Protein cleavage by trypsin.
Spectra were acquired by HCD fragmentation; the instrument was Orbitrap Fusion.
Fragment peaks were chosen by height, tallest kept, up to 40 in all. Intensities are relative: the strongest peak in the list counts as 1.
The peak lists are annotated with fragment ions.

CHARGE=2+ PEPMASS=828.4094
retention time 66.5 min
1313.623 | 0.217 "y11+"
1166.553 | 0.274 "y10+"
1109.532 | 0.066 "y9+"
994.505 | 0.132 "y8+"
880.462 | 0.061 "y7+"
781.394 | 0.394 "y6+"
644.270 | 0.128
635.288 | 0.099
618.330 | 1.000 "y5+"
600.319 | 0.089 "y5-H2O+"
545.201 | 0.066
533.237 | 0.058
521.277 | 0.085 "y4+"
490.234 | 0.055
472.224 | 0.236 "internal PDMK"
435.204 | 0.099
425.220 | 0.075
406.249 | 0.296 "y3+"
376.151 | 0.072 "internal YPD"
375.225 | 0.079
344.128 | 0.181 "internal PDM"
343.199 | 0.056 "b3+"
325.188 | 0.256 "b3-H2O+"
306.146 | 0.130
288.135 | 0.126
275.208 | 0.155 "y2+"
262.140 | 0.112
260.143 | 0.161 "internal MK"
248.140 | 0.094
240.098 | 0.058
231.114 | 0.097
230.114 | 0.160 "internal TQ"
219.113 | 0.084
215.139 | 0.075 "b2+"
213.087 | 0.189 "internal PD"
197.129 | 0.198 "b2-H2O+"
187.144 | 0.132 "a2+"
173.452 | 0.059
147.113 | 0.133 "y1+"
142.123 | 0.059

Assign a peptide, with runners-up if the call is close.
LTQFGDNVYPDMKK
Chance of being right: 99%

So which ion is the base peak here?
Ion: y5+. m/z: 618.330. Corresponds to the last 5 residues (PDMKK), charge 1+.

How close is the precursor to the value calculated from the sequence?
Calculated m/z: 828.4085; error: +1.1 ppm.

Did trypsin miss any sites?
1, namely after K13.